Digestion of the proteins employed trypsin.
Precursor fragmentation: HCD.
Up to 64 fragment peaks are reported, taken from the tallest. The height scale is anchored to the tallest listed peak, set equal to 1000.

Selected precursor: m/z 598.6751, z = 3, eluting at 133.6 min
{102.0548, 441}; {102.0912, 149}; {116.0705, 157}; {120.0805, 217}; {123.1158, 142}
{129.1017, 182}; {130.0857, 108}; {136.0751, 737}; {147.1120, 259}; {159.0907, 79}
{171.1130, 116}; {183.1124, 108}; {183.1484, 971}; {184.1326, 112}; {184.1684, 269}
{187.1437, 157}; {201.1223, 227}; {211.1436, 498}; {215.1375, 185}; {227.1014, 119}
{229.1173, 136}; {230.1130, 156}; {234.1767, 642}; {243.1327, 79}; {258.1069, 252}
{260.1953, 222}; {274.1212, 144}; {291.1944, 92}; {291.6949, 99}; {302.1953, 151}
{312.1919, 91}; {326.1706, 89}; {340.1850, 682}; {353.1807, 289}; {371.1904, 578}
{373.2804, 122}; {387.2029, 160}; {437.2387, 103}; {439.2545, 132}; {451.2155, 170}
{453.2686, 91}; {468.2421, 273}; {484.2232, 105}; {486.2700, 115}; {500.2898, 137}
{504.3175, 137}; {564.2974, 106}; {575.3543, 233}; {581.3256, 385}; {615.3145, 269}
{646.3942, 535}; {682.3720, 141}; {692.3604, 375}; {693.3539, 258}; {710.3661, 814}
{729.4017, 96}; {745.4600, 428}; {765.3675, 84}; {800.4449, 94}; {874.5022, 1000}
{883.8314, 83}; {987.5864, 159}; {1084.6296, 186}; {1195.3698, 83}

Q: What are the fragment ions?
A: y(8) 874.50, internal-LP-CO 183.15, b(6) 710.37, internal-ELP 340.19, b(3) 371.19, y(6) 646.39, internal-LP 211.14, immonium E 102.05, y(7) 745.46, b(5) 581.33, b(6)-H2O 692.36, b(3)-H2O 353.18, b(4) 468.24, y(1) 147.11, b(2) 258.11, y(5) 575.35, internal-EV-CO 201.12, y(2) 260.20, y(10) 1084.63, internal-EL-CO 215.14, y(1)-H2O 129.10, b(4)-NH3 451.22, internal-AAML 387.20, y(9) 987.59, y(3)^2 187.14, a(2) 230.11, internal-AAM 274.12, a(6) 682.37, y(4) 504.32, internal-EV 229.12, internal-PIEV 439.25, y(3) 373.28, internal-EP 227.10, internal-VA 171.11, y(1)-NH3 130.09, b(5)-NH3 564.30, internal-PLEP 437.24, internal-ELPL 453.27, internal-EL 243.13

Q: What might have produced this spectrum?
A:
#1 QELPLEPIEVAAMLIK [99%]

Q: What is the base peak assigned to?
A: The peak at m/z 874.5022 is assigned to y(8), which represents the last 8 residues (EVAAMLIK), charge 1+.